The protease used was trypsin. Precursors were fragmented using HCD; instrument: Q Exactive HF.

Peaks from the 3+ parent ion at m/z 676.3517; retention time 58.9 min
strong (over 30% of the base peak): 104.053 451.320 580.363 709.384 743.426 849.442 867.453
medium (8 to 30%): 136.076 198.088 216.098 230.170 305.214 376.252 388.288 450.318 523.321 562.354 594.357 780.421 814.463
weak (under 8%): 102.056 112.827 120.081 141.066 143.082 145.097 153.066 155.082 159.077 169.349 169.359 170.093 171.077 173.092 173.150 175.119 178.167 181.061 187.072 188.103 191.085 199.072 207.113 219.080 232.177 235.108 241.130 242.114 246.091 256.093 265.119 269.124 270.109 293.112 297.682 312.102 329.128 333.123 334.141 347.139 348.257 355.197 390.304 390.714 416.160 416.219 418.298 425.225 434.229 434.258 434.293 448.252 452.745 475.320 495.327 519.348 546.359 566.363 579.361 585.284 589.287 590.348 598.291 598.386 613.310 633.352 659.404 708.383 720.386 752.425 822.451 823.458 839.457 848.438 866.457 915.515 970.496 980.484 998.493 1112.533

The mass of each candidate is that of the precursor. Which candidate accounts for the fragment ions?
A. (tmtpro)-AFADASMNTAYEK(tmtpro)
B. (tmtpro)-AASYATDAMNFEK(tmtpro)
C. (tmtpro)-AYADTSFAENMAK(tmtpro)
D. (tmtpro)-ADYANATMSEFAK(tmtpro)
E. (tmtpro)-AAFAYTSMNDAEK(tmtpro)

(tmtpro)-AFADASMNTAYEK(tmtpro) (A). Matched b and y ions stand at 13 for A, 3 for B, 2 for C, 2 for D and 4 for E.

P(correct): 0.99
Ions assigned:
102.056 imm E
104.053 imm M
120.081 imm F
136.076 imm Y
141.066 AS-H2O internal
145.097 TA-CO internal
155.082 TA-H2O internal
159.077 AS internal
173.092 TA internal
187.072 AD internal
188.103 NT-CO internal
191.085 SM-CO internal
198.088 NT-H2O internal
207.113 AY-CO internal
216.098 NT internal
219.080 SM internal
235.108 AY internal
246.091 MN internal
265.119 YE-CO internal
293.112 YE internal
305.214 tag ion
329.128 MNT-H2O internal
333.123 SMN internal
334.141 FAD internal
347.139 MNT internal
348.257 a1
376.252 b1
434.293 y1-NH3
451.320 y1
495.327 a2
523.321 b2
562.354 y2-H2O
566.363 a3
580.363 y2
594.357 b3
709.384 b4
743.426 y3
752.425 a5
780.421 b5
814.463 y4
839.457 a6
849.442 b6-H2O
867.453 b6
915.515 y5
970.496 a7
980.484 b7-H2O
998.493 b7
1112.533 b8